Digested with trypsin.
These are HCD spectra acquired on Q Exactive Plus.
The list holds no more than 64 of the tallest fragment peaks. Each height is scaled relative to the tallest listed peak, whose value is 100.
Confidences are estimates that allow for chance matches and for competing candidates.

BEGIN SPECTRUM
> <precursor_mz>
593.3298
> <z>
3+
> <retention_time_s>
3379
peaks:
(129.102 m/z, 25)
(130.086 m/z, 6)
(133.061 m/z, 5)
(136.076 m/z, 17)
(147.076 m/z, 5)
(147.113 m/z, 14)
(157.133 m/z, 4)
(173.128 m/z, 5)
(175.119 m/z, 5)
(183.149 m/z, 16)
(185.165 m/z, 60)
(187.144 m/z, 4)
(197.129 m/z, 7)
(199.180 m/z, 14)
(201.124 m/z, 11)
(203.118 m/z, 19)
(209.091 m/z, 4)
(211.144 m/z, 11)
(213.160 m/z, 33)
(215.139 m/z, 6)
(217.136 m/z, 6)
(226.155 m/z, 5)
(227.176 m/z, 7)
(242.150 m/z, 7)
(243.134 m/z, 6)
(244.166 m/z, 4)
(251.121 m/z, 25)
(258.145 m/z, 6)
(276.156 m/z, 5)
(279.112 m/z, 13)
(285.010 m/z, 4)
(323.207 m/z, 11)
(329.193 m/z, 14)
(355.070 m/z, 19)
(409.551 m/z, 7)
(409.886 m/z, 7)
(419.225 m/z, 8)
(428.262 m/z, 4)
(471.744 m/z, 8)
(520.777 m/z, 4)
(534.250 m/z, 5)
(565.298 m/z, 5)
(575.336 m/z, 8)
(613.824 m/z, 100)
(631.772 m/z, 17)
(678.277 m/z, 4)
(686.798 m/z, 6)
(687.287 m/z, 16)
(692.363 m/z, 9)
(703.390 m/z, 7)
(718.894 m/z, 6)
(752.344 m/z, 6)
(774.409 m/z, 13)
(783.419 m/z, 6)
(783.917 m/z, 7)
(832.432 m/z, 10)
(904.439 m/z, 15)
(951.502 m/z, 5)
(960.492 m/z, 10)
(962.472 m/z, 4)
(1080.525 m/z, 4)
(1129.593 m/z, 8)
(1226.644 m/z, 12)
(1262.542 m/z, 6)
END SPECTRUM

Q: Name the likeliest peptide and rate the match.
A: VIEPLPPKPDYGPVEK
P(correct): 99%

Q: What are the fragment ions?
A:
y1: 147.11
y2: 276.16
y6: 692.36
y8: 904.44
y10: 1129.59
y10²⁺: 565.30
y11: 1226.64
y11²⁺: 613.82
y13²⁺: 718.89
y14²⁺: 783.42
b2: 213.16
y1-H2O: 129.10
y1-NH3: 130.09
y2-H2O: 258.15
y14-H2O²⁺: 774.41
a2: 185.17
int(PL-CO): 183.15
int(PV): 197.13
int(PL): 211.14
int(IE-CO): 215.14
int(PK): 226.16
int(IE): 243.13
int(PPK): 323.21
Imm-Y: 136.08
y14²⁺ iso1: 783.92

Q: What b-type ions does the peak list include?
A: b2.